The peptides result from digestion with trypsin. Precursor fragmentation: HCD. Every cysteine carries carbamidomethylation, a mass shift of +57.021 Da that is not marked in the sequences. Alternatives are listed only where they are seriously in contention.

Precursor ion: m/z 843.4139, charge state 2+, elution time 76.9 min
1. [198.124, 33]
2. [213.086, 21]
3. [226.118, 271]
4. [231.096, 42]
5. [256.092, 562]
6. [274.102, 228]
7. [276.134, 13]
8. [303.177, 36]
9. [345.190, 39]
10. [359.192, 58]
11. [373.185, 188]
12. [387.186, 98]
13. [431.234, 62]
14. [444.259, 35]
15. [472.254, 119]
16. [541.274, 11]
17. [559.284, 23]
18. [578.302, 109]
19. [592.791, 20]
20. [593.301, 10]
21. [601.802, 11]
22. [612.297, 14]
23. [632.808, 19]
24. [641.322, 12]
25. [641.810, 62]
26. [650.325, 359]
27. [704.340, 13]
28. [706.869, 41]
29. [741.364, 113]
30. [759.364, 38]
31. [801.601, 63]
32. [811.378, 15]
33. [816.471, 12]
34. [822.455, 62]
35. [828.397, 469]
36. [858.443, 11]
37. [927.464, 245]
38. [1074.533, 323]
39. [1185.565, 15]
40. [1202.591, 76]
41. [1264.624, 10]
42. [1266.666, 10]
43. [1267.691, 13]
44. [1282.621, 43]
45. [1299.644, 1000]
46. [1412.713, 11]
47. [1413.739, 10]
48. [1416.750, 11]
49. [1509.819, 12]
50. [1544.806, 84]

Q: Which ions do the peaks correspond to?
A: y2 +QR (303.177) | y3 +Q (431.234) | y4 +F (578.302) | y5 +Y (741.364) | y6 +S (828.397) | y7 +V (927.464) | y8 +F (1074.533) | y9 +Q (1202.591) | y9²⁺ (601.802) | y10 +P (1299.644) | y10²⁺ (650.325) | y11²⁺ +L (706.869) | b2 +(carb)-TE (274.102) | b3 +L (387.186) | b5 +PQ (612.297) | b6 +F (759.364) | y6-NH3 (811.378) | y9-NH3 (1185.565) | y9-H2O²⁺ (592.791) | y10-NH3 (1282.621) | y10-H2O²⁺ (641.322) | y10-NH3²⁺ (641.810) | b2-H2O (256.092) | a3 (359.192) | internal PQ-CO (198.124) | internal PQ (226.118) | internal QF (276.134) | internal PQF (373.185) | internal PQFV (472.254) | internal PQFVS (559.284)

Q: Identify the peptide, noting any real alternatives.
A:
- (carb)-TELPQFVSYFQQR (confidence 0.99)

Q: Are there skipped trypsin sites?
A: No site was missed.